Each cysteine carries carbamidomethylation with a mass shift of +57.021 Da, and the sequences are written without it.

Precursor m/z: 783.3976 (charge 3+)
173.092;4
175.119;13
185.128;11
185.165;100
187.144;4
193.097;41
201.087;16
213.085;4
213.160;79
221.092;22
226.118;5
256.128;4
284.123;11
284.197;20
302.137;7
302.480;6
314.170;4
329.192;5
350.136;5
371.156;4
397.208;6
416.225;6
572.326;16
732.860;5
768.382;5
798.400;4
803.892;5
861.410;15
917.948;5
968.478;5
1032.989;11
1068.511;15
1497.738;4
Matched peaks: [(175.119, "y1 +R"), (329.192, "y3 +PG"), (416.225, "y4 +S"), (572.326, "y5 +R"), (732.860, "y13(2+)"), (768.382, "y14(2+) +A"), (803.892, "y15(2+) +A"), (861.410, "y16(2+) +D"), (917.948, "y17(2+) +L"), (968.478, "y18(2+) +T"), (1032.989, "y19(2+) +E"), (1068.511, "y20(2+) +A"), (213.160, "b2 +VL"), (284.197, "b3 +A"), (185.165, "a2"), (173.092, "internal AT"), (185.128, "internal LA"), (201.087, "internal AE"), (284.123, "internal AET-18"), (302.137, "internal AET"), (314.170, "internal LAE")]
What it could be:
#1 VLAETLDAATGTFLEEDRSPGR	99%
Intensity explained: 76%; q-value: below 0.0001

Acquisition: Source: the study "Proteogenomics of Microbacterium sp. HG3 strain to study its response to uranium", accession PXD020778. Sample origin: Microbacterium sp. Sample conditions: strain: HG3. The peptides come from proteins digested with trypsin. What were the spectra measured on? Q Exactive HF.